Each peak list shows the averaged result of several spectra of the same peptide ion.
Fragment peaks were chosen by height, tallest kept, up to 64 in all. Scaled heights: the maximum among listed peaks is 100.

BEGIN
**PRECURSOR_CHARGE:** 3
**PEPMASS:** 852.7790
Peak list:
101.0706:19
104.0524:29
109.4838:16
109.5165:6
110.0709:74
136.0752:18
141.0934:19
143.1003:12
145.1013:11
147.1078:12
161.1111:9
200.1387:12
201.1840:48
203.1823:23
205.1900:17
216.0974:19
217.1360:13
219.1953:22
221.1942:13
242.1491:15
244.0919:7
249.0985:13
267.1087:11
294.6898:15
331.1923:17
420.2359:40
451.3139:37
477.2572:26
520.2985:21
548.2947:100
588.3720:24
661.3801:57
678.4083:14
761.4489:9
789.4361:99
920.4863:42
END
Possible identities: {"(+304.21)-DGALQMLATNIEYDEHK(+304.21)": 0.99}
Modified residues: an iTRAQ 8-plex tag on the N-terminus and an iTRAQ 8-plex tag on K17 | Cleavages seen: 7 of 16 | Protein: Putative elongation factor TypA-like SVR3, chloroplastic (SVR3, F4K410) | Taxon: Arabidopsis thaliana | Residues whose order the peaks leave open: M6-E15
Peaks accounted for: 451.3139 [y1]; 588.3720 [y2]; 294.6898 [y2²⁺]; 420.2359 [b1]; 477.2572 [b2]; 548.2947 [b3]; 661.3801 [b4]; 789.4361 [b5]; 520.2985 [a3]; 761.4489 [a5]; 216.0974 [int. TN]; 242.1491 [int. LQ]; 249.0985 [int. EH-H2O]; 267.1087 [int. EH]; 101.0706 [immonium Q]; 104.0524 [immonium M]; 110.0709 [immonium H]; 136.0752 [immonium Y]

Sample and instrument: Source organism: Arabidopsis thaliana. The fragments were produced by HCD.